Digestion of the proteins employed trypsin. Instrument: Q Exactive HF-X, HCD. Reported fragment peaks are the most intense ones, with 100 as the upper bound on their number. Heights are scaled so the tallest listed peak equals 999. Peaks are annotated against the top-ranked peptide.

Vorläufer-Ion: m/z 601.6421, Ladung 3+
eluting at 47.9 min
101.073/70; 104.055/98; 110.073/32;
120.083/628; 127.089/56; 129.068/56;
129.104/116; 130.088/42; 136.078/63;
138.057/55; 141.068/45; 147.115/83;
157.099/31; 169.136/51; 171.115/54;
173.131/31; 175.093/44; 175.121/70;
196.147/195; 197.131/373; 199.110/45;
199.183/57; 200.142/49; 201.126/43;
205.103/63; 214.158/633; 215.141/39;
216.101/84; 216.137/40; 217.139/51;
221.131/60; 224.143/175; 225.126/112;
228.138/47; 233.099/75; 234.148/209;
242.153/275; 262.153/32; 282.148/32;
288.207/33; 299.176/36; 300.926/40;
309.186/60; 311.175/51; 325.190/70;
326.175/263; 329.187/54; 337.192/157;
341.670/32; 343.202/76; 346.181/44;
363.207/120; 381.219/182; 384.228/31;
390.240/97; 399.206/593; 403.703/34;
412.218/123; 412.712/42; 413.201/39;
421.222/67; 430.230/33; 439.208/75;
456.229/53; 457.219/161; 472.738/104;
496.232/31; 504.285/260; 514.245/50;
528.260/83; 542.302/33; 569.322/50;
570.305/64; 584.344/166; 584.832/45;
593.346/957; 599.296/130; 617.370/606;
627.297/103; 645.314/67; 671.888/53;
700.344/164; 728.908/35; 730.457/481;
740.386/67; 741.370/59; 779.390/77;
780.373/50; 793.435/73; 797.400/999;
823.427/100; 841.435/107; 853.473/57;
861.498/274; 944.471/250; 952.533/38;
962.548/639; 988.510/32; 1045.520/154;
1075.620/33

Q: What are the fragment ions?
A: 101.073: a1; 104.055: immonium M; 110.073: immonium H; 120.083: immonium F; 175.121: y1; 214.158: a2; 224.143: b2-H2O; 225.126: b2-NH3; 242.153: b2; 262.153: y2; 282.148: b3-NH3; 299.176: b3; 311.175: internal TNL-H2O; 329.187: internal TNL; 341.670: y6-H2O++; 346.181: internal TFP; 399.206: y7++; 472.738: y8++; 514.245: b5-NH3; 528.260: y4; 599.296: y5; 627.297: b6-H2O; 645.314: b6; 700.344: y6; 740.386: b7-H2O; 741.370: b7-NH3; 779.390: y7-H2O; 780.373: y7-NH3; 797.400: y7; 841.435: b8-H2O; 944.471: y8; 988.510: b9-H2O; 1045.520: y9

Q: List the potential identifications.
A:
- QLGMTNLTFPTAEHSR	almost certain
Likely also present: QLTMIINGVSK/2 at m/z 602.35, with 147.115: y1; 234.148: y2; 343.202: b3; 390.240: y4; 504.285: y5; 617.370: y6; 730.457: y7; 861.498: y8; 962.548: y9